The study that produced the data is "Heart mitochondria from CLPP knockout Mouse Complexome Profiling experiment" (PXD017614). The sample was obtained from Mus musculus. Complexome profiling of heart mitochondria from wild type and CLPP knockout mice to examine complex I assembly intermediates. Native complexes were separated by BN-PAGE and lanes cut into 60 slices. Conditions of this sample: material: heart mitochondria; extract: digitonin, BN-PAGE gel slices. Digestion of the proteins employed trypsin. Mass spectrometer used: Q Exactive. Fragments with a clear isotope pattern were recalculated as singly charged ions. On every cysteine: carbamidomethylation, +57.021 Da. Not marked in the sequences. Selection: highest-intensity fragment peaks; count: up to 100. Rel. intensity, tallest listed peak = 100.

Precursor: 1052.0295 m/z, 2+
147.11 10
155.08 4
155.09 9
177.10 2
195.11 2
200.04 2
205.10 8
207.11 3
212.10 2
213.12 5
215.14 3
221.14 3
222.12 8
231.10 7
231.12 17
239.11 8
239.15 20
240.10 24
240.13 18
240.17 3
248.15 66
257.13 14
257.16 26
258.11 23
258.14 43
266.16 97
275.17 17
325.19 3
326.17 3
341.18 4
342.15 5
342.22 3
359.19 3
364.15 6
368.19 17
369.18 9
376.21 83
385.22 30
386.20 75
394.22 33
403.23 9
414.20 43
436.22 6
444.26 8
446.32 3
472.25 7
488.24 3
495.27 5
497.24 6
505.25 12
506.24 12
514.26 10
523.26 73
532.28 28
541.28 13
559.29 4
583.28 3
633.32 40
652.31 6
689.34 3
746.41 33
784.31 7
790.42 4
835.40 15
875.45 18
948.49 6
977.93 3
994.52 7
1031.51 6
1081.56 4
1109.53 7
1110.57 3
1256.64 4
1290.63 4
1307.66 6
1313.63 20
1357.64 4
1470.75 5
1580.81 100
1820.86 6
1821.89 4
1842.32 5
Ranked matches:
1. HKQEPGLGFSFELTEQQK - near certain
Formula: C94H143N25O30 | Error: +0.6 ppm | Intensity explained: 78% | Bonds covered: 13 of 17 | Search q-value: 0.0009 | Cleavage: one end was not made by the enzyme | Order not shown by the fragments: H1-K2, P5-L7, G8-F9
Explained peaks: [(147.11, "y1"), (155.08, "int PG"), (177.10, "int GF-28"), (205.10, "int GF"), (215.14, "int LT"), (231.10, "int TE"), (240.10, "int QE-18"), (248.15, "b2-18"), (257.13, "int QQ"), (257.16, "y2-18"), (258.11, "int QE"), (258.14, "y2-17"), (266.16, "b2"), (275.17, "y2"), (325.19, "int PGLG"), (364.15, "int SFE"), (376.21, "b3-18"), (385.22, "y3-18"), (386.20, "y3-17"), (394.22, "b3"), (403.23, "y3"), (472.25, "int PGLGF"), (495.27, "a4"), (505.25, "b4-18"), (506.24, "b4-17"), (514.26, "y4-18"), (523.26, "b4"), (532.28, "y4"), (541.28, "b10^2+"), (559.29, "int PGLGFS"), (633.32, "y5"), (746.41, "y6"), (790.42, "b7"), (875.45, "y7"), (994.52, "b9"), (1081.56, "b10"), (1109.53, "y9"), (1313.63, "y11"), (1357.64, "b12"), (1470.75, "b13"), (1580.81, "y14"), (1820.86, "y16-17")]